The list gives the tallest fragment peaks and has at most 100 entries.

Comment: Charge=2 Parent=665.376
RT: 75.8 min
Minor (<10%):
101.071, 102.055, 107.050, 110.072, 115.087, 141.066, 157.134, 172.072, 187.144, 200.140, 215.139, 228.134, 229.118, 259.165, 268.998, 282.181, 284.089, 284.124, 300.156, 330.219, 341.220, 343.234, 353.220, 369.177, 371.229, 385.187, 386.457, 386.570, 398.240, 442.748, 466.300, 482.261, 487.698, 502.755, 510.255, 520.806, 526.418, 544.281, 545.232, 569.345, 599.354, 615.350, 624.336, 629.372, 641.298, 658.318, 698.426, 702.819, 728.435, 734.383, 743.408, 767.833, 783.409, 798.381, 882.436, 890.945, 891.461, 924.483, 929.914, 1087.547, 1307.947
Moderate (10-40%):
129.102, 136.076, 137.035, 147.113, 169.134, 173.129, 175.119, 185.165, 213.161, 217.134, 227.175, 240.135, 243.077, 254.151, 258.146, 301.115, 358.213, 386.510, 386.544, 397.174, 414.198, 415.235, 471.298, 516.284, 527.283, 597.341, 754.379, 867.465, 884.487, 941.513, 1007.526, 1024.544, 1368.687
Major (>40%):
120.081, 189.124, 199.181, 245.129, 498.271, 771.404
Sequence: ILNGEPFIGTVIG
Match confidence: very strong
Modified residues: none
Elemental formula: C62H100N14O18
Calculated mass: 1328.7340 Da
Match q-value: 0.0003
Interpreted peaks: Imm-E = 102.055, Imm-F = 120.081, y2 = 189.124, a2 = 199.181, b2 = 227.175, int. GTV-H2O = 240.135, int. GTV = 258.146, int. GEP = 284.124, int. NGE = 301.115, b3 = 341.220, int. PFI = 358.213, y4-H2O = 371.229, b4 = 398.240, int. LNGE = 414.198, int. PFIG = 415.235, b5-NH3 = 510.255, int. PFIGT = 516.284, b5 = 527.283, int. PFIGTV = 615.350, b6 = 624.336, a7 = 743.408, b7-NH3 = 754.379, b7 = 771.404, b8-NH3 = 867.465, b8 = 884.487, b9-NH3 = 924.483, b9 = 941.513, b10-H2O = 1024.544

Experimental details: Experimental condition: organism: Treponema phagedenis; material: cell pellet. The protease used was trypsin. Source instrument: Q Exactive.